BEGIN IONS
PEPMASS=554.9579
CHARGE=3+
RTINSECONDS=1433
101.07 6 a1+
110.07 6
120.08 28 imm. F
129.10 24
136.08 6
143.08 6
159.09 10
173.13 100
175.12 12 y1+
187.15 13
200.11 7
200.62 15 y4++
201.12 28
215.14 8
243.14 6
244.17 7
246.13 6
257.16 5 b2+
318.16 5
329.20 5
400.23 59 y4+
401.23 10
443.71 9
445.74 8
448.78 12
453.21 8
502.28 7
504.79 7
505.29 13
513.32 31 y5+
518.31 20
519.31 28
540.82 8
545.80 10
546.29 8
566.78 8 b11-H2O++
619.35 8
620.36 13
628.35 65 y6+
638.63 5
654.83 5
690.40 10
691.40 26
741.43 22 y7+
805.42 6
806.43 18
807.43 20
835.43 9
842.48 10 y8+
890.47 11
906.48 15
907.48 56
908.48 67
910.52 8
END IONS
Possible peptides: {"QKDGSFSATLDLPAGR": "probable, 90%"}
Molecular formula: C71H115N21O25; Theoretical neutral mass: 1661.8373 Da; Explained intensity: 28%; Backbone bonds with an ion: 7 of 15; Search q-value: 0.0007; Protein match: Glycoside hydrolase (C3Y92_03655, A0A4P6HIM4); Observed mass: 1661.852 Da

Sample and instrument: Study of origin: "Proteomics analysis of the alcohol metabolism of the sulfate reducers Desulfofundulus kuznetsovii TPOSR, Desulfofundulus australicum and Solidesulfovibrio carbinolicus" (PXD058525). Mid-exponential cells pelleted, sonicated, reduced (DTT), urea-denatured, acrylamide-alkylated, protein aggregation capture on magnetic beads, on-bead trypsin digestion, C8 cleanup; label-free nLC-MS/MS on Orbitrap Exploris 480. Conditions of this sample: material: cells; genotype: wild type; treatment: electron donor: ethanol; dose: 20 mM; medium: sulfate basal medium with cobalt and vitamin B12; time: mid-exponential phase. Digested with trypsin. Measured on Orbitrap Exploris 480 (HCD).